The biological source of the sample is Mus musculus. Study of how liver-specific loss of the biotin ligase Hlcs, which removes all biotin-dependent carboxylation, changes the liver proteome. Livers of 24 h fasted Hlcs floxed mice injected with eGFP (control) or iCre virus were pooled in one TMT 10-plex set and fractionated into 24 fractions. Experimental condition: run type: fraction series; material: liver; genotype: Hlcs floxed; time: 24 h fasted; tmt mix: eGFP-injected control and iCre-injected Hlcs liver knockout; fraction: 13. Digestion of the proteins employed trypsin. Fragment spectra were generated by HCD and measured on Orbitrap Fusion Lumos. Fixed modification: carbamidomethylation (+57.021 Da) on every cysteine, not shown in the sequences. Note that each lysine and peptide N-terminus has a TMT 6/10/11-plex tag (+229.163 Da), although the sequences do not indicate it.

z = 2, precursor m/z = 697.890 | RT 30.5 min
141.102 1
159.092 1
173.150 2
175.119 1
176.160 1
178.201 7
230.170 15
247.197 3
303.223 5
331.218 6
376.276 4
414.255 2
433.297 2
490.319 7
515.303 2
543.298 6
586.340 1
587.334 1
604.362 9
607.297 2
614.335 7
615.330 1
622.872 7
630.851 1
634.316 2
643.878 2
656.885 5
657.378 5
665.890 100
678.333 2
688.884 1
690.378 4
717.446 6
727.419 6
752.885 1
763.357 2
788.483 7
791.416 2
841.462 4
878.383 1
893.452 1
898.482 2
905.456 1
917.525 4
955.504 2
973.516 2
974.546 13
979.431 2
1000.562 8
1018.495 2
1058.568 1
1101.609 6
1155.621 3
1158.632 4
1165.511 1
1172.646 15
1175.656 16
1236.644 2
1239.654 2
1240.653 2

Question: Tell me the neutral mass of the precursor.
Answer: Result 1393.765 Da; calc: (m/z − 1.00728) × 2.

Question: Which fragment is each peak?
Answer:
- y1, 376.276
- y2, 433.297
- y3, 490.319
- y4, 604.362
- y5, 717.446
- y6, 788.483
- y7, 917.525
- b1, 331.218
- b3, 607.297
- b4, 678.333
- b5, 791.416
- b6, 905.456
- y4-NH3, 587.334
- y8-CH4SO, 1000.562
- b2-CH4SO, 414.255
- b3-CH4SO, 543.298
- b4-CH4SO, 614.335
- b5-CH4SO, 727.419
- b6-CH4SO, 841.462
- b7-CH4SO, 898.482
- b8-CH4SO, 955.504
- a1, 303.223
- parent-CH4SO++, 665.890
- parent-H2O++, 688.884
- cleaved tag, 230.170

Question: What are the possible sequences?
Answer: TM[Oxidation]EALNGGK
ID confidence: 99%

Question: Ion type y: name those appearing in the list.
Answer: y1, y2, y3, y4, y5, y6 and y7.